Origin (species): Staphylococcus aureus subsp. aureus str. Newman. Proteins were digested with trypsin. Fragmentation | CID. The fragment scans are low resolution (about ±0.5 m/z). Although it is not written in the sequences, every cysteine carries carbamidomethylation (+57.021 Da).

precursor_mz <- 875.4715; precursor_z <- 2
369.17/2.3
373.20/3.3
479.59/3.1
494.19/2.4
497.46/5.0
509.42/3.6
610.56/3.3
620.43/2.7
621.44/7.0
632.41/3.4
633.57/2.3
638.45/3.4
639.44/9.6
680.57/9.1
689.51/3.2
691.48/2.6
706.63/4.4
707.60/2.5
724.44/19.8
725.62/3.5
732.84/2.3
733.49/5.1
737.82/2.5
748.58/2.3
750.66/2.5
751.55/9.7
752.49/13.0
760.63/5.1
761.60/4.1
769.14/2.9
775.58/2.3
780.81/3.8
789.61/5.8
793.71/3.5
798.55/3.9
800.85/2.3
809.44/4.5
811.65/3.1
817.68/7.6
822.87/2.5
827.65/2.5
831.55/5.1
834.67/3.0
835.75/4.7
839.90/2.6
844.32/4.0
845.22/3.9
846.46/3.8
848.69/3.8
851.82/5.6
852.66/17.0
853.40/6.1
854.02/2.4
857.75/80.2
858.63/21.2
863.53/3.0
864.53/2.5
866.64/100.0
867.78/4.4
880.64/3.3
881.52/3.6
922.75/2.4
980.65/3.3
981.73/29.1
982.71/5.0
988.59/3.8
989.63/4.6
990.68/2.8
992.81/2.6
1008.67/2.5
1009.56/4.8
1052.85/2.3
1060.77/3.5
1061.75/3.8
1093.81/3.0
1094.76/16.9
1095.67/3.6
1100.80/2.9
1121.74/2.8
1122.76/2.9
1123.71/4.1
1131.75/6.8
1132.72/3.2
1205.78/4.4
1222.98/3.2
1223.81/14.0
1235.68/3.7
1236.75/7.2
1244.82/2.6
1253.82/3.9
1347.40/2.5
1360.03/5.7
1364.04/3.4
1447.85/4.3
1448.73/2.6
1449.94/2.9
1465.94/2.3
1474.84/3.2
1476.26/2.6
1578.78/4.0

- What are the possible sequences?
  QFDK[+8.0142]EIEQNIQTLK[+8.0142] [confident, 99%]

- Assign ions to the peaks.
  y4+	497.46
y5+	610.56
y6+	724.44
y7+	852.66
y8+	981.73
y9+	1094.76
y10+	1223.81
y11++	680.57
y12+	1474.84
b10+	1253.82
y6-H2O+	706.63
y7-H2O+	834.67
y10-H2O+	1205.78
b3-H2O+	373.20
b4-H2O+	509.42
b5-H2O+	638.45
b5-NH3+	639.44
b6-H2O+	751.55
b6-NH3+	752.49
b7-H2O+	880.64
b7-NH3+	881.52
b8-H2O+	1008.67
b8-NH3+	1009.56
b9-NH3+	1123.71
b10-H2O+	1235.68
b10-NH3+	1236.75
precursor-H2O++	866.64
y6+ isotope	725.62
y8+ isotope	982.71
y9+ isotope	1095.67

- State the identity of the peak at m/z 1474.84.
  The ion y12+ accounts for m/z 1474.84: the last 12 residues (DKEIEQNIQTLK), charge 1+.

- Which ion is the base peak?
  For m/z 866.64, the assignment is precursor-H2O++: the whole peptide after loss of water.

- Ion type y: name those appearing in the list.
  y4, y5, y6, y7, y8, y9, y10, y11 and y12.